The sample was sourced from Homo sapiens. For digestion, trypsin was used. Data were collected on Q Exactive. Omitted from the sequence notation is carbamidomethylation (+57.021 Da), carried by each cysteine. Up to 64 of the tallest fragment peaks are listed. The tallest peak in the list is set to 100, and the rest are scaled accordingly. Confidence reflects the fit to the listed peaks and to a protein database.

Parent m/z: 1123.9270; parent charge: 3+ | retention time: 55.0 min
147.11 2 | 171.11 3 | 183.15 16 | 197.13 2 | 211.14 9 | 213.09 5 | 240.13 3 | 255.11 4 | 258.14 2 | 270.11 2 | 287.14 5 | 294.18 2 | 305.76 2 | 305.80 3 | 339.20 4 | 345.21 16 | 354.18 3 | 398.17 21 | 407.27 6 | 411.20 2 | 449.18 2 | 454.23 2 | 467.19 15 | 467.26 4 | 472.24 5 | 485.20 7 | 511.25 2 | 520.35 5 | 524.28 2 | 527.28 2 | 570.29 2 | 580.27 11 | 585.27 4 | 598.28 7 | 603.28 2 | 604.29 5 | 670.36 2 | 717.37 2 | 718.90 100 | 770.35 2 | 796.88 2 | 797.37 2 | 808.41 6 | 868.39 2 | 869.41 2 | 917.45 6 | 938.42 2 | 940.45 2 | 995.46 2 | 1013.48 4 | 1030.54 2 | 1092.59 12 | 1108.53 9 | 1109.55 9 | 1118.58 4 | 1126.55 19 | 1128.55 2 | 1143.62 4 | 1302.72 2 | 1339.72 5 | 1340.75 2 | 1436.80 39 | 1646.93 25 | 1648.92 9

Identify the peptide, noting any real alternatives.
VASVDMGPQQLPDGQSLPIPPVILAELGSDPTK
ID confidence: 0.99

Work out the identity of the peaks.
- y1, 147.11
- b2, 171.11
- int. LP-CO, 183.15
- int. PV, 197.13
- int. LP, 211.14
- int. PD, 213.09
- b3-H2O, 240.13
- b3, 258.14
- int. PDG, 270.11
- int. PPV, 294.18
- b4-H2O, 339.20
- y3, 345.21
- int. PQQ, 354.18
- int. PDGQ, 398.17
- int. IPPV, 407.27
- int. GPQQ, 411.20
- b5-H2O, 454.23
- int. PQQL, 467.26
- b5, 472.24
- int. PDGQS, 485.20
- int. PPVIL, 520.35
- b6-H2O, 585.27
- int. PDGQSL, 598.28
- b6, 603.28
- y6, 604.29
- y7, 717.37
- y14++, 718.90
- b9-NH3, 868.39
- y9, 917.45
- b10-H2O, 995.46
- b10, 1013.48
- y10, 1030.54
- b11-H2O, 1108.53
- b11-NH3, 1109.55
- b11, 1126.55
- y11, 1143.62
- y13, 1339.72
- y14, 1436.80
- y16, 1646.93

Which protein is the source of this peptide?
Beta-Ala-His dipeptidase (CNDP1, Q96KN2), residues 92 to 124.